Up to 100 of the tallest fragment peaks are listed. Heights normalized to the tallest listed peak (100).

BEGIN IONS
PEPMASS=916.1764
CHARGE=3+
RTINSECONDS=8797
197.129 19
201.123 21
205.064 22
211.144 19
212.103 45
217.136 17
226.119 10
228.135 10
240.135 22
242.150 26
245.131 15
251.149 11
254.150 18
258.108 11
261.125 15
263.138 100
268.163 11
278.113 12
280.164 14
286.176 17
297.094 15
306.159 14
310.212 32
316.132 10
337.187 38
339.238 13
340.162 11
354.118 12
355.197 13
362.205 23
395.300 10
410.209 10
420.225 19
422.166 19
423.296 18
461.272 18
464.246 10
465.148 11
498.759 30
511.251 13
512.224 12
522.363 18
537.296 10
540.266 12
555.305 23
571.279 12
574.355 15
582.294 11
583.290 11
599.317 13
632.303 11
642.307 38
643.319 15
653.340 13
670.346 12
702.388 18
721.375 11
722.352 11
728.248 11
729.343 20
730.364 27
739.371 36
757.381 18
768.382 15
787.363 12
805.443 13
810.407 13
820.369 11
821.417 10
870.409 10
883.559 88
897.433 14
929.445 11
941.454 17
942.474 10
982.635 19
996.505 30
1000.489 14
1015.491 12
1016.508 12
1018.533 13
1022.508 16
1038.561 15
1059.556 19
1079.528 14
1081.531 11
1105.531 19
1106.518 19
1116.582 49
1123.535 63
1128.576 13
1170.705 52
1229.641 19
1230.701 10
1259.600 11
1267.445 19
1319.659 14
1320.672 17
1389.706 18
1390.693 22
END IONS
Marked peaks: 254.150 -> int PVG, 310.212 -> int VPL, 339.238 -> int PLK, 355.197 -> int TPVG, 362.205 -> y3, 422.166 -> b4, 423.296 -> int PLVL, 461.272 -> y4, 522.363 -> int PLVLV, 574.355 -> y5, 632.303 -> b6, 730.364 -> b14-H2O++, 739.371 -> b14++, 883.559 -> y8, 982.635 -> y9, 1105.531 -> b10-H2O, 1106.518 -> b10-NH3, 1123.535 -> b10, 1170.705 -> y11, 1319.659 -> b12, 1320.672 -> b12 isotope
Proposed peptide: SGYNPLKDFTPVGTVTSVPLVLVTNK, strong, 90%
Organism: Cupriavidus metallidurans | Measured neutral mass: 2745.507 Da | Residues the ladder does not order: S1-N4, P5-L6, K7-T10, P11-V12, G13-T14, T16-S17, P19-V21, T24-K26

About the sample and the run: The sample analysed here came from Cupriavidus metallidurans CH34. Sample details: medium: Tris-buffered mineral salt medium with sodium gluconate. The proteins underwent trypsin digestion. Mass spectrometer Orbitrap Exploris 480, fragmentation HCD.